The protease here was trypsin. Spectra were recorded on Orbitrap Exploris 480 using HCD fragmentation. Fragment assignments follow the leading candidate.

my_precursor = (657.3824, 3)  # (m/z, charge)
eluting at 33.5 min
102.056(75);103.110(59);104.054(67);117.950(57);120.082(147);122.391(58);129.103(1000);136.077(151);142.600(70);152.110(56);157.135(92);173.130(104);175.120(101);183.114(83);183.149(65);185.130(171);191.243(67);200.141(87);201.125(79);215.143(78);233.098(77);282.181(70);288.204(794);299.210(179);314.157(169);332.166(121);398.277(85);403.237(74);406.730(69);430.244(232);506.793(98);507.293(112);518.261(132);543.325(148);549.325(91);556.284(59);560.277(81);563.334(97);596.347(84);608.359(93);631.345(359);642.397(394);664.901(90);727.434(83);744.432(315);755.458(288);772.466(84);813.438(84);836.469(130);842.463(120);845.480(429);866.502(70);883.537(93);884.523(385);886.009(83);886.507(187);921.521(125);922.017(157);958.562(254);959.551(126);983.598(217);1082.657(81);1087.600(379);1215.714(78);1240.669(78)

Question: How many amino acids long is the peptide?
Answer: A total of 17 residues.

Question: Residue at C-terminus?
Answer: It is arginine (R).

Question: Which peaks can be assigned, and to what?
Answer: immonium E = 102.056; y1 = 175.120; b2-NH3 = 183.114; b2 = 200.141; LT internal = 215.143; b3-NH3 = 282.181; y2 = 288.204; b3 = 299.210; b4 = 398.277; y3 = 403.237; b9++ = 506.793; b9++ iso1 = 507.293; y4 = 518.261; b10++ = 563.334; y10++ = 608.359; y5 = 631.345; y11++ = 664.901; y6 = 744.432; y14++ = 836.469; y7 = 845.480; b8-NH3 = 866.502; b8 = 883.537; y15++ = 886.009; y16++ = 921.521; y16++ iso1 = 922.017; y8 = 958.562; y9 = 1087.600; y10 = 1215.714

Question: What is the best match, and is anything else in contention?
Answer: {"KAVVEDLKELTLLDDIR": "confident, 99%"}

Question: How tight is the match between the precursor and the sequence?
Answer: Using the theoretical m/z of 657.3771, one obtains an error of +8.0 ppm.